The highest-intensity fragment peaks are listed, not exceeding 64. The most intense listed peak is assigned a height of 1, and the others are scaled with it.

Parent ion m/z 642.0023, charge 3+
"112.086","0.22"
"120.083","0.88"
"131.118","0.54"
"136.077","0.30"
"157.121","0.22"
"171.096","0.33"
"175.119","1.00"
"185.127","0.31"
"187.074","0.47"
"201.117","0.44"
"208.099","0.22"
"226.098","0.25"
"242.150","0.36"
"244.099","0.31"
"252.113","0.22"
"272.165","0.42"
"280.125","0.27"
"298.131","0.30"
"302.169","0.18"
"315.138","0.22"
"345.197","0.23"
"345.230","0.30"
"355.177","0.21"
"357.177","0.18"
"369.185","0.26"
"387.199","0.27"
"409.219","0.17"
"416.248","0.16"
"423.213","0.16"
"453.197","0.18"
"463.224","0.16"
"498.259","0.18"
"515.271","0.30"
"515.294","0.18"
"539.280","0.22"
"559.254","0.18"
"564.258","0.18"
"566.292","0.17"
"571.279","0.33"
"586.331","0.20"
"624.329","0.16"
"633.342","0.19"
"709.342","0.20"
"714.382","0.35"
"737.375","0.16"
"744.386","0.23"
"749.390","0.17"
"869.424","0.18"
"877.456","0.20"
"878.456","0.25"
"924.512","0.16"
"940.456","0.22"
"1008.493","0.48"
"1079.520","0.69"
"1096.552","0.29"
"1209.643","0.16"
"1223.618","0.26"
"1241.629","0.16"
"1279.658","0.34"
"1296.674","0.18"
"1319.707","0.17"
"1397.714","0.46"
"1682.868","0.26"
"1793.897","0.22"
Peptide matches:
- IQDAVTSLAMYSEIARR, 0.90
Mods: none | Formula: C82H138N24O27S | Bonds covered: 7 of 16 | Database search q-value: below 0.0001 | From protein: Acetyl-CoA carboxylase beta subunit (Cgl2870, Q8NLR8) | Measured neutral mass: 1922.985 Da | Stretches of unproven order: I1-Q2, A4-V5, A9-R16
Marked peaks: {"y1": 175.119, "y9": 1096.552, "y10": 1209.643, "y11": 1296.674, "y12": 1397.714, "y15": 1682.868, "b2": 242.150, "b3": 357.177, "y6-17": 714.382, "y7-17": 877.456, "y8-17": 1008.493, "y9-17": 1079.520, "y11-17": 1279.658, "y16-17": 1793.897, "int. TSL": 302.169, "imm. R-17": 112.086, "imm. Y": 136.077}

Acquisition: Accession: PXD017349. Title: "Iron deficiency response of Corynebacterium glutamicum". Sample organism: Corynebacterium glutamicum ATCC 13032. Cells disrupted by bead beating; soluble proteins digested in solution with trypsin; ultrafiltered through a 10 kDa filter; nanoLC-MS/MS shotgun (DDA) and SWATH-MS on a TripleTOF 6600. For digestion, trypsin was used. Measured on TripleTOF 6600.